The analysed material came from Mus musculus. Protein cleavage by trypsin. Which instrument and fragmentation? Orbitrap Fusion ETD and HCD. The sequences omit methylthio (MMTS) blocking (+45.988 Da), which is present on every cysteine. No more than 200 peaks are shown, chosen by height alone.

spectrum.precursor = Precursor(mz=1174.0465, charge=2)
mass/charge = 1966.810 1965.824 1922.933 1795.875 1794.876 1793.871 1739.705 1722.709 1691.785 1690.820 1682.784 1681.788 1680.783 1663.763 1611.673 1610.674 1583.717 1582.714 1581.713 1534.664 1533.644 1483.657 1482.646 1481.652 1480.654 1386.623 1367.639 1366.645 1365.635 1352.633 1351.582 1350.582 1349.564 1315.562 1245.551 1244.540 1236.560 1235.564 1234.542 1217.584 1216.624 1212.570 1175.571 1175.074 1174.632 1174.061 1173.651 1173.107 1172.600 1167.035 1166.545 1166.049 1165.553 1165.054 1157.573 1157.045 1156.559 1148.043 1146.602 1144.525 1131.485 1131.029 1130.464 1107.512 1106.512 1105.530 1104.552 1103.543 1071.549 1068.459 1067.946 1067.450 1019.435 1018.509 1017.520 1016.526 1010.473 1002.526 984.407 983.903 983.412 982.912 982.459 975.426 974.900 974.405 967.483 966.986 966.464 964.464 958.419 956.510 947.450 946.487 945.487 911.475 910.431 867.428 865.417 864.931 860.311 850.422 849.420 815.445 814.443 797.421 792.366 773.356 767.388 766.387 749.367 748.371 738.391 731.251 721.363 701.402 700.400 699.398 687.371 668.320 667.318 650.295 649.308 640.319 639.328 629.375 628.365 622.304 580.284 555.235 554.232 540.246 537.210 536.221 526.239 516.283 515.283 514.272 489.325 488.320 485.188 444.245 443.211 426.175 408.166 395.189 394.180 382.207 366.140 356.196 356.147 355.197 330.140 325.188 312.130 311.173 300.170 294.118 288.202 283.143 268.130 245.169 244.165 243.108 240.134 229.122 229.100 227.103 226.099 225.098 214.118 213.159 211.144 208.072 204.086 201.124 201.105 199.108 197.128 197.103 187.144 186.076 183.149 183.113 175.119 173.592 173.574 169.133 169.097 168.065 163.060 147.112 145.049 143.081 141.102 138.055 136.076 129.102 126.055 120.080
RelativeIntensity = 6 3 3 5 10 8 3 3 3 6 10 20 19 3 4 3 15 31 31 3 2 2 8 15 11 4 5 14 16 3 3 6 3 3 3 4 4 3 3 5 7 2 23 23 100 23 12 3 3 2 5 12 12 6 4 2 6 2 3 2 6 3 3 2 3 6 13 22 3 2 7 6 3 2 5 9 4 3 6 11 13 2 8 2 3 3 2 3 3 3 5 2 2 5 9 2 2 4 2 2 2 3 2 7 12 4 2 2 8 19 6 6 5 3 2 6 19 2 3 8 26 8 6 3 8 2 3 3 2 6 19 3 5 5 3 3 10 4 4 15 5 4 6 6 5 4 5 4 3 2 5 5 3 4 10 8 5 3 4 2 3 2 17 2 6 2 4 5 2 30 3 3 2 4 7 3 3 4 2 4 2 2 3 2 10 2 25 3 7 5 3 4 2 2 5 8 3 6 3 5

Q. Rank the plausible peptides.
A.
1. SHSNQLVTDCISAMNPDTVLR (0.99)

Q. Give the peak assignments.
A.
175.119 → y1+
183.113 → VT-H2O internal
197.103 → a2+
201.124 → VT internal
213.159 → LV internal
225.098 → b2+
226.099 → b2+ isotope
243.108 → NQ internal
288.202 → y2+
294.118 → b3-H2O+
312.130 → b3+
330.140 → SNQ internal
356.196 → NQL internal
408.166 → b4-H2O+
426.175 → b4+
488.320 → y4+
489.325 → y4+ isotope
526.239 → a5+
536.221 → b5-H2O+
537.210 → b5-NH3+
554.232 → b5+
555.235 → b5+ isotope
649.308 → b6-H2O+
650.295 → b6-NH3+
667.318 → b6+
668.320 → b6+ isotope
700.400 → y6+
701.402 → y6+ isotope
738.391 → a7+
748.371 → b7-H2O+
749.367 → b7-NH3+
766.387 → b7+
767.388 → b7+ isotope
797.421 → y7-NH3+
814.443 → y7+
815.445 → y7+ isotope
849.420 → b8-H2O+
867.428 → b8+
945.487 → y8+
946.487 → y8+ isotope
964.464 → b9-H2O+
982.459 → b9+
1016.526 → y9+
1103.543 → y10+
1104.552 → y10+ isotope
1165.054 → p-H2O++
1165.553 → p-H2O++ isotope
1166.049 → p-H2O++ 2nd isotope
1166.545 → p-H2O++ 3rd isotope
1216.624 → y11+
1244.540 → b11+
1245.551 → b11+ isotope
1365.635 → y12+
1366.645 → y12+ isotope
1367.639 → y12+ 2nd isotope
1480.654 → y13+
1481.652 → y13+ isotope
1482.646 → y13+ 2nd isotope
1483.657 → y13+ 3rd isotope
1533.644 → b14+
1581.713 → y14+
1582.714 → y14+ isotope
1583.717 → y14+ 2nd isotope
1663.763 → y15-NH3+
1680.783 → y15+
1681.788 → y15+ isotope
1682.784 → y15+ 2nd isotope
1793.871 → y16+
1794.876 → y16+ isotope
1795.875 → y16+ 2nd isotope